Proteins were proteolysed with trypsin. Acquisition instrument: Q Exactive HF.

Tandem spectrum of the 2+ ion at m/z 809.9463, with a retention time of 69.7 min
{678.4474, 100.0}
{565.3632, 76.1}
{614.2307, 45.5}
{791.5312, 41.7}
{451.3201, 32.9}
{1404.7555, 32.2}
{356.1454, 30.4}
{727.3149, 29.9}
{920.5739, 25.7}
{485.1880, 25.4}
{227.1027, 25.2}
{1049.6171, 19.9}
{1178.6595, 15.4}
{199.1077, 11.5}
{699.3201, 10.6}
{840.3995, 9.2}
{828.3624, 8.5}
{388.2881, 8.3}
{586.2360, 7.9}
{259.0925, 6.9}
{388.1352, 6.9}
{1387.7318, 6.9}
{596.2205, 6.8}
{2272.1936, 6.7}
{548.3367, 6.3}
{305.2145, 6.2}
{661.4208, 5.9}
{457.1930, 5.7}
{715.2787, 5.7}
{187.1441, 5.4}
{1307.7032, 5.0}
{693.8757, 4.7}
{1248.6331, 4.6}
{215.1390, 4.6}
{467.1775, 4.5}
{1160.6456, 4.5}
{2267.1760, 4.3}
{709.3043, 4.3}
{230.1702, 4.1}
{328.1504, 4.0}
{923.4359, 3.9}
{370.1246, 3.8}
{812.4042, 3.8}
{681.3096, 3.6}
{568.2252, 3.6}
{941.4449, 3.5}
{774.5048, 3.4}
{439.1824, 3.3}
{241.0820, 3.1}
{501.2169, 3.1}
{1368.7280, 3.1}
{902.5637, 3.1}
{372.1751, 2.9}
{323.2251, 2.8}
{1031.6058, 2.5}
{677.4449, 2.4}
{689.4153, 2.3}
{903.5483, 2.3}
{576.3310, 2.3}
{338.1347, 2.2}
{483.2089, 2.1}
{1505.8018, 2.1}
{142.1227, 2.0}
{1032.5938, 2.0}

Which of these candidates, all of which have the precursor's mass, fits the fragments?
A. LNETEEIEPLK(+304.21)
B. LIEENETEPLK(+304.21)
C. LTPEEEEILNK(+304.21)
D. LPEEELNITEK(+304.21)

Answer: C

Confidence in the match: 0.99
What each peak is: 451.3201 y1; 565.3632 y2; 678.4474 y3; 791.5312 y4; 920.5739 y5; 1049.6171 y6; 1178.6595 y7; 1307.7032 y8; 1404.7555 y9; 1505.8018 y10; 215.1390 b2; 699.3201 b6; 828.3624 b7; 941.4449 b8; 548.3367 y2-NH3; 661.4208 y3-NH3; 774.5048 y4-NH3; 902.5637 y5-H2O; 903.5483 y5-NH3; 1031.6058 y6-H2O; 1032.5938 y6-NH3; 1160.6456 y7-H2O; 1387.7318 y9-NH3; 693.8757 y9-H2O^2+; 681.3096 b6-H2O; 923.4359 b8-H2O; 187.1441 a2; 199.1077 int. TP; 227.1027 int. PE; 241.0820 int. EE-H2O; 259.0925 int. EE; 328.1504 int. TPE; 338.1347 int. PEE-H2O; 356.1454 int. PEE; 370.1246 int. EEE-H2O; 372.1751 int. EEI; 388.1352 int. EEE; 457.1930 int. TPEE; 485.1880 int. PEEE; 501.2169 int. EEEI; 614.2307 int. PEEEE; 727.3149 int. PEEEEI; 305.2145 cleaved tag